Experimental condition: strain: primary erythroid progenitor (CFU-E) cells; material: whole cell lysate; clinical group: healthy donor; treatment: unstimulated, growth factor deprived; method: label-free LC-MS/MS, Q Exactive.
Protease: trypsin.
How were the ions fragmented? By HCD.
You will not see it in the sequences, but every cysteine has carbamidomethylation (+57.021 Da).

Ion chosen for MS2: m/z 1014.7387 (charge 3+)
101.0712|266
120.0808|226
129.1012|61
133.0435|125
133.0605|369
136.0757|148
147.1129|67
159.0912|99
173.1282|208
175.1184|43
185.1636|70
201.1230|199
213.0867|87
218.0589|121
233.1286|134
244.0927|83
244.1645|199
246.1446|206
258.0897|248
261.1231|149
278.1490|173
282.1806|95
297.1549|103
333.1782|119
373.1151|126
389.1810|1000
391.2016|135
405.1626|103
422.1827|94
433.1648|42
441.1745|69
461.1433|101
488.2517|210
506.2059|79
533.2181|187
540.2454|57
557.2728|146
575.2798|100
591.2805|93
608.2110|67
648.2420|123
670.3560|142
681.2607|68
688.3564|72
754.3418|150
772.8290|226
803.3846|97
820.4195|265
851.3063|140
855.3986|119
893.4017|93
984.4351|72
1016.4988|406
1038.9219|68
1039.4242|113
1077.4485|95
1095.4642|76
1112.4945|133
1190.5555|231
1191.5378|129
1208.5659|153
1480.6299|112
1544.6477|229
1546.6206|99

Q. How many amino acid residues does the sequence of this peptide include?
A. Length: 25 residues.

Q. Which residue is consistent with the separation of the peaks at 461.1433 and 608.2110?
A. The gap equals 147.0677 and corresponds to phenylalanine (F), which has a residue mass of 147.0684.

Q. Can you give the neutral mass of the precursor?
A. Result 3041.194 Da; calc: (m/z − 1.00728) × 3.

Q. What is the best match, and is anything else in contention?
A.
  GCQDFGWDPCFQPDGYEQTYAEM(ox)PK (almost certain)

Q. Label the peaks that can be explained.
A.
101.07	imm(Q)
120.08	imm(F)
129.10	y1-H2O
133.04	imm(C(cam))
136.08	imm(Y)
147.11	y1
159.09	imm(W)
218.06	b2
244.16	y2
373.12	internal DPC
391.20	y3
461.14	b4
533.22	internal PCFQ
591.28	y5
608.21	b5
754.34	y6
772.83	y13++
851.31	b7
855.40	y7
1038.92	y17++
1039.42	y17++ isotope
1095.46	y9-NH3
1112.49	y9
1544.65	y13

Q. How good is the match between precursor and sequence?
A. The expected m/z is 1014.7387, making the error 0.0 ppm.

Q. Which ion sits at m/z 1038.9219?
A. m/z 1038.9219, ion y17++, the last 17 residues (PCFQPDGYEQTYAEMPK), charge 2+.